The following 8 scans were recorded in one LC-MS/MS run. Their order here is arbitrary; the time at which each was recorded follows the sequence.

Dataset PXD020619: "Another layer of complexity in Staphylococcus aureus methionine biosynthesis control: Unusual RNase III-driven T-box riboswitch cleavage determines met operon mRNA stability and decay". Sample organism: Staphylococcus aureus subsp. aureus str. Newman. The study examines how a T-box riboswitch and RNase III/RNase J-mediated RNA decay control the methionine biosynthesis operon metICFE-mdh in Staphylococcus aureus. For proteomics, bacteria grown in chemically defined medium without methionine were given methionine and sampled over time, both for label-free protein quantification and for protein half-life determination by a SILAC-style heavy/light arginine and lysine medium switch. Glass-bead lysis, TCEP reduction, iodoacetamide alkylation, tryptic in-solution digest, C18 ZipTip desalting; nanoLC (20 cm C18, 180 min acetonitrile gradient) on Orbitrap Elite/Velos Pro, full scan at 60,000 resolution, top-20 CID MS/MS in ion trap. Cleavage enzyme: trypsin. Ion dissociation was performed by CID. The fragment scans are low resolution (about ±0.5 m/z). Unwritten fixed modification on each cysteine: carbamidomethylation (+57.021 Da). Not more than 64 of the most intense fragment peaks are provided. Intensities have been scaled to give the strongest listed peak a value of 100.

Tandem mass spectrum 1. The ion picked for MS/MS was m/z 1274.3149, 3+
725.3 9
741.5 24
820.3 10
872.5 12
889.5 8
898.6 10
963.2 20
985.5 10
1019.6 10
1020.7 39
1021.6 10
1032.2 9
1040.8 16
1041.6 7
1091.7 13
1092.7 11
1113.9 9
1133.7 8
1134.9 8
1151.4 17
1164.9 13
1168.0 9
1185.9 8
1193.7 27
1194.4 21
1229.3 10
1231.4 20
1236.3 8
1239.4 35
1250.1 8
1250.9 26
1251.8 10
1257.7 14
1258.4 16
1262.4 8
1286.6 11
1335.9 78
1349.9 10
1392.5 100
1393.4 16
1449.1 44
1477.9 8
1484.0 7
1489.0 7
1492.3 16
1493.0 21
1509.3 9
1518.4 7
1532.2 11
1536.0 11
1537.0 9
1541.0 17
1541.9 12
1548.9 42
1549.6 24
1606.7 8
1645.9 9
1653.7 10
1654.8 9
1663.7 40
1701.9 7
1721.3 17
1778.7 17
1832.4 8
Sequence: EK[Label:13C(6)15N(2)]DDNDLSILVGGAGFTGVEFLGELTDR[Label:13C(6)15N(4)]IPELCSK[Label:13C(6)15N(2)]
Posterior probability: 0.99
Assignments:
mz,ion
725.3,b6
741.5,y6
898.6,y15++
963.2,y16++
1020.7,y8
1021.6,y8 isotope
1091.7,y19++
1133.7,b10-H2O
1193.7,y21++
1229.3,y22++
1250.9,b11
1251.8,b11 isotope
1257.7,y23++
1286.6,y24++
1335.9,y25++
1349.9,y11
1392.5,y26++
1449.1,y27++
1492.3,y28++
1536.0,y13
1537.0,y13 isotope
1541.0,b29++
1548.9,y29++
1606.7,y30++
1663.7,y31++
1721.3,y32++
1778.7,y33++
Eluted at 147.7 min

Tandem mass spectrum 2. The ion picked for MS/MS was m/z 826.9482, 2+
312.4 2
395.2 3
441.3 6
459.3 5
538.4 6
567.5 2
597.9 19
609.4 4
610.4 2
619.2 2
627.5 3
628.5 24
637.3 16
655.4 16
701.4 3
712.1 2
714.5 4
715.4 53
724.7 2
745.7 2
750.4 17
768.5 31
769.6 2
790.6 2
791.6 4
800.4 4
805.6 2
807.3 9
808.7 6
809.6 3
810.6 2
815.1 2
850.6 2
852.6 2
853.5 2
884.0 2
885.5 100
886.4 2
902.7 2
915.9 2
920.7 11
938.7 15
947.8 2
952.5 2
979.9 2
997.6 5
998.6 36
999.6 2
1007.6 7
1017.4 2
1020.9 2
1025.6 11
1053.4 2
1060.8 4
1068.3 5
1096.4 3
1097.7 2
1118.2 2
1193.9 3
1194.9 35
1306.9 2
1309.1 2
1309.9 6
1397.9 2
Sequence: ETIDPVIGLSPFQAR[Label:13C(6)15N(4)]
Posterior probability: 0.99
Assignments:
mz,ion
441.3,b4-H2O
459.3,b4
538.4,b5-H2O
597.9,y11++
627.5,a6
628.5,y5
637.3,b6-H2O
655.4,b6
712.1,y13++
715.4,y6
750.4,b7-H2O
768.5,b7
769.6,b7 isotope
885.5,y8
886.4,y8 isotope
920.7,b9-H2O
938.7,b9
997.6,a10
998.6,y9
999.6,y9 isotope
1007.6,b10-H2O
1025.6,b10
1097.7,y10
1194.9,y11
1309.9,y12
1397.9,b13
Eluted at 119.2 min

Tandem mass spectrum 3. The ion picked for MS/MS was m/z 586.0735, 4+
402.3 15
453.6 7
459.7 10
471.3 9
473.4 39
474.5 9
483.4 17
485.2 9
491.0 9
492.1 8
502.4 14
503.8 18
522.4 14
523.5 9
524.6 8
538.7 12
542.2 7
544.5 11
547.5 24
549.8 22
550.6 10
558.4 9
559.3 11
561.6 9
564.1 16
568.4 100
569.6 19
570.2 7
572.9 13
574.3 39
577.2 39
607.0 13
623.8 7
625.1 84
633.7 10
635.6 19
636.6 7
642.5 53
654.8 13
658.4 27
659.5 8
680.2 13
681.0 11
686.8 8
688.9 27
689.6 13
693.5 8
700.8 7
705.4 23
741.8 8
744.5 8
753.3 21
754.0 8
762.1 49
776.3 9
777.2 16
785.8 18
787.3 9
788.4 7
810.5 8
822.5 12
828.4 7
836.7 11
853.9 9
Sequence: IR[Label:13C(6)15N(4)]EIISNEQIETQDELVK[Label:13C(6)15N(2)]R[Label:13C(6)15N(4)]
Posterior probability: 0.99
Assignments:
mz,ion
522.4,b4
547.5,b9++
568.4,y9++
625.1,y10++
688.9,y11++
810.5,y13++
Eluted at 72.1 min

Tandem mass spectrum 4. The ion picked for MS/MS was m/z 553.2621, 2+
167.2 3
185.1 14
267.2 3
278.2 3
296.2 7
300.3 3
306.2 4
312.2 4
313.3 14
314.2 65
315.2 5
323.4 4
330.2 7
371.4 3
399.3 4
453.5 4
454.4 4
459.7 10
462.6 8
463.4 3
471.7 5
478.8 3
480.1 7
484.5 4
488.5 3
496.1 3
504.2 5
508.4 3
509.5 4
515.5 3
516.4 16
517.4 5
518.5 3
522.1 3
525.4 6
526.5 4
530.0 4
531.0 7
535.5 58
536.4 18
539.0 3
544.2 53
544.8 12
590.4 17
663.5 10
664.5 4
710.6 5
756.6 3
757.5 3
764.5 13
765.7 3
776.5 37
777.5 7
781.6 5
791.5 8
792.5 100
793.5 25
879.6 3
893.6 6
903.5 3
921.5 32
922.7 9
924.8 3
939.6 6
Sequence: YR[Label:13C(6)15N(4)]GEFEER[Label:13C(6)15N(4)]
Posterior probability: 0.99
Assignments:
mz,ion
185.1,y1
312.2,b2-H2O
313.3,b2-NH3
314.2,y2
330.2,b2
516.4,b4
517.4,b4 isotope
544.2,parent-H2O++
590.4,y4
663.5,b5
664.5,b5 isotope
764.5,a6
776.5,y6
777.5,y6 isotope
792.5,b6
793.5,b6 isotope
903.5,b7-H2O
921.5,b7
922.7,b7 isotope
Eluted at 29.4 min

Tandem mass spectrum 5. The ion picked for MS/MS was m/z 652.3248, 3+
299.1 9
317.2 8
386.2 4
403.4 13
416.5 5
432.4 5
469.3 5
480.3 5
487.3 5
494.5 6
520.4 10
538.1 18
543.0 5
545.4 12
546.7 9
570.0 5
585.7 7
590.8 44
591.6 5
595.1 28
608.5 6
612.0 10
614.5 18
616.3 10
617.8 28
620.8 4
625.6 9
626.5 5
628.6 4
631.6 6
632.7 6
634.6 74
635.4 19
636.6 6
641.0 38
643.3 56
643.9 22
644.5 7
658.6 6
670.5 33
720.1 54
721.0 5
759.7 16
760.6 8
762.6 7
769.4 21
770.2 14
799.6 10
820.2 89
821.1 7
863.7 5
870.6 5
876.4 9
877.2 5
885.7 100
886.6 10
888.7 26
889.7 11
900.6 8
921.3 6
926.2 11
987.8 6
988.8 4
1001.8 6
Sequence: NAMTVHYSGMTLEAQK[Label:13C(6)15N(2)]R[Label:13C(6)15N(4)]
Posterior probability: 0.99
Assignments:
mz,ion
299.1,b3-H2O
317.2,b3
520.4,y4
546.7,b10++
570.0,y10++
590.8,y15+++
614.5,y16+++
720.1,y12++
762.6,y6
769.4,y13++
820.2,y14++
885.7,y15++
Eluted at 55.9 min

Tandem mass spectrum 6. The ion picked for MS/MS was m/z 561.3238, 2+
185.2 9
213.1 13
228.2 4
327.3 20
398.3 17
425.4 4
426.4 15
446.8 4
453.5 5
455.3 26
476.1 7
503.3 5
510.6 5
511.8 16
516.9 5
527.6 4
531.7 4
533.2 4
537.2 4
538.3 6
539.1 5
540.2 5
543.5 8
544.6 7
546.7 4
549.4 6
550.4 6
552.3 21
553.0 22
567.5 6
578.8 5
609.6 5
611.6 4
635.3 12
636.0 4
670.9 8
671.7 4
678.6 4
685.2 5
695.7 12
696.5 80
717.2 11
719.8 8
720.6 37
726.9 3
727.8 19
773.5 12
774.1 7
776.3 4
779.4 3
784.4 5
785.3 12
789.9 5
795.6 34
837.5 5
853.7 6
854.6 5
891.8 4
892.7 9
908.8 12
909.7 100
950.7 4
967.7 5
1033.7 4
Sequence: VLNVENGQLK[Label:13C(6)15N(2)]
Posterior probability: 0.99
Assignments:
mz,ion
185.2,a2
213.1,b2
327.3,b3
398.3,a4 or y7++
426.4,b4
453.5,y4
455.3,y8++
511.8,y9++
538.3,b5-NH3
550.4,y5-NH3
552.3,parent-H2O++
567.5,y5
696.5,y6
795.6,y7
837.5,b8-NH3
892.7,y8-NH3
909.7,y8
950.7,b9-NH3
967.7,b9
Eluted at 53.8 min

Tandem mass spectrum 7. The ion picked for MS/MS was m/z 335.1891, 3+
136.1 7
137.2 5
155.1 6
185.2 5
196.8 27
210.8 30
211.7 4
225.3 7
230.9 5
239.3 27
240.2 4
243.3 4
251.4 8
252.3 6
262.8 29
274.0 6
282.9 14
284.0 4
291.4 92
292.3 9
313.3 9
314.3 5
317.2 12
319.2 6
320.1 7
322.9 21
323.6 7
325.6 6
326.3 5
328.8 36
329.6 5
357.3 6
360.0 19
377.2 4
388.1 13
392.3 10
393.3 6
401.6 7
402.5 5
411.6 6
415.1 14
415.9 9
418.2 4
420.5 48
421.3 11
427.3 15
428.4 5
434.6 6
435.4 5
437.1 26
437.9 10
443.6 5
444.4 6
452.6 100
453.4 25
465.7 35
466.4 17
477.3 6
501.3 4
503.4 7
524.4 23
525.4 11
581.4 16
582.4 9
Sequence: YSHIPDK[Label:13C(6)15N(2)]K[Label:13C(6)15N(2)]
Posterior probability: 0.95
Assignments:
mz,ion
155.1,y1
291.4,y2
388.1,b3
420.5,y7++
501.3,b4
503.4,y4
Eluted at 17.1 min

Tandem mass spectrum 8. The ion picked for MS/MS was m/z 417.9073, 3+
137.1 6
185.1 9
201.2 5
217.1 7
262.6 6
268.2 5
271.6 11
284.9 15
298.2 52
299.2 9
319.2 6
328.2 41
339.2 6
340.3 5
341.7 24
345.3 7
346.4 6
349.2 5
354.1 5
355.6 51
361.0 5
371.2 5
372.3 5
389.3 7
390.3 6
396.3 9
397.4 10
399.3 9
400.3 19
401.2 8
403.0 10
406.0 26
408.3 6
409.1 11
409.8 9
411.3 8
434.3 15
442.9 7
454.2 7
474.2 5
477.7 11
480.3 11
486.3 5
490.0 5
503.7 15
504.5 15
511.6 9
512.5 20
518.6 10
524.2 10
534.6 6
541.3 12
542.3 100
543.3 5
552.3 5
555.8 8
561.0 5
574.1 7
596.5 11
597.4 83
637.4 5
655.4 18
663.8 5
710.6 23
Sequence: K[Label:13C(6)15N(2)]PSLYLEDLR[Label:13C(6)15N(4)]
Posterior probability: 0.99
Assignments:
mz,ion
185.1,y1
217.1,b2-NH3
298.2,y2
328.2,y5++
355.6,b6++
434.3,b4
477.7,b8++
542.3,y4
543.3,y4 isotope
597.4,b5
637.4,y5-H2O
655.4,y5
710.6,b6
Eluted at 69.3 min